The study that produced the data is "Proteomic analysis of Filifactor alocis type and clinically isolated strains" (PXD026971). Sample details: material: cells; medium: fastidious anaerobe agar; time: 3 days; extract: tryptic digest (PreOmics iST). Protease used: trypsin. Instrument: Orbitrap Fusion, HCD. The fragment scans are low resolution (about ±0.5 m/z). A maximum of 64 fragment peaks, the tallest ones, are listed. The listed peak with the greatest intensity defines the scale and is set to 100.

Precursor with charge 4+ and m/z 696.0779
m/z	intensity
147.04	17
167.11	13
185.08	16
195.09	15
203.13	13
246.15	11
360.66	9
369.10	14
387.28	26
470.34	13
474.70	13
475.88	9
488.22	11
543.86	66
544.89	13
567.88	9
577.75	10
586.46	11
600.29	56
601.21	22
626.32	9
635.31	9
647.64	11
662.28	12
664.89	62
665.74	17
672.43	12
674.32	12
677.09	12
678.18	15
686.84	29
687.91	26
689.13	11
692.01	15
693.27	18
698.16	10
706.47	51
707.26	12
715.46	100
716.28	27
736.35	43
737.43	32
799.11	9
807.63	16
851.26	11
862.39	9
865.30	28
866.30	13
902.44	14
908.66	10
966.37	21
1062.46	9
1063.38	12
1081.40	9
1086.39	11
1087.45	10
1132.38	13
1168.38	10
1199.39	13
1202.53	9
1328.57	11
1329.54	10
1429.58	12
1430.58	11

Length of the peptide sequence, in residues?
24 residues long.

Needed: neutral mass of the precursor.
2780.282 Da = 4 × (m/z − 1.00728).

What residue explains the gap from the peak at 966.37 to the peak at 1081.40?
The distance between the peaks is 115.03, which fits the residue mass of aspartate (D), 115.03.

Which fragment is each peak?
ion	m/z
y1	147.04
y2	246.15
y4	488.22
y5	635.31
y6	736.35
y7	865.30
y8	966.37
y9	1081.40
y10	1168.38
b2	195.09
b9	1086.39
b9++	543.86
b10	1199.39
b10++	600.29
b11	1328.57
b11++	664.89
b12	1429.58
b12++	715.46
b14++	807.63
y9-H2O	1063.38
b6-H2O	662.28
b12-H2O++	706.47
a2	167.11
b16++ or y23+++	908.66
y7 isotope	866.30
b11 isotope	1329.54
b12 isotope	1430.58

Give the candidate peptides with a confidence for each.
GHDTIRYENIETPSSDTETM[+15.9949]EIVK
P(correct): 0.99

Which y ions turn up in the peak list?
y1, y2, y4, y5, y6, y7, y8, y9 and y10.

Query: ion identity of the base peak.
m/z 715.46, ion b12++, the first 12 residues (GHDTIRYENIET), charge 2+.

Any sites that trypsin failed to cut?
The missed-cleavage count is 1, with no cut after R6.

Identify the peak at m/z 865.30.
Assignment for m/z 865.30: y7, i.e. the last 7 residues (ETMEIVK), charge 1+.